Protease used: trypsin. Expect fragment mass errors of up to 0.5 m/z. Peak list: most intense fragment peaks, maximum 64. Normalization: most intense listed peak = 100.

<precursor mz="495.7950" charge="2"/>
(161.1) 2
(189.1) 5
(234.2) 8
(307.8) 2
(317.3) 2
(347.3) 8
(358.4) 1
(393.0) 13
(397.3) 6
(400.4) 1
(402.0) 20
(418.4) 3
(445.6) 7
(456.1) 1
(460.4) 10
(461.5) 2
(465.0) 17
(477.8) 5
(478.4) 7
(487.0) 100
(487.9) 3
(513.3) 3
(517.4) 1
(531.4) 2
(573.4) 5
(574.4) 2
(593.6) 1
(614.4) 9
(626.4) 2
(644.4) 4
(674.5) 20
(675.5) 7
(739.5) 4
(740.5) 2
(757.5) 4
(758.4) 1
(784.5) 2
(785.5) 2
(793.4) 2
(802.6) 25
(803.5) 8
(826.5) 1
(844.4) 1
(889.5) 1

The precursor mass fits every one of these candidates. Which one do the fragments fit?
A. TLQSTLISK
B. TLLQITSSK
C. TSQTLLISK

Answer C: TSQTLLISK.

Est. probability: 99%
Peaks accounted for: 161.1 a2 | 189.1 b2 | 234.2 y2 | 317.3 b3 | 347.3 y3 | 393.0 y7-H2O 2+ | 402.0 y7 2+ | 418.4 b4 | 460.4 y4 | 461.5 y4 isotope | 487.0 p-H2O 2+ | 513.3 b5-H2O | 531.4 b5 | 573.4 y5 | 574.4 y5 isotope | 626.4 b6-H2O | 644.4 b6 | 674.5 y6 | 675.5 y6 isotope | 739.5 b7-H2O | 757.5 b7 | 758.4 b7 isotope | 802.6 y7 | 803.5 y7 isotope | 826.5 b8-H2O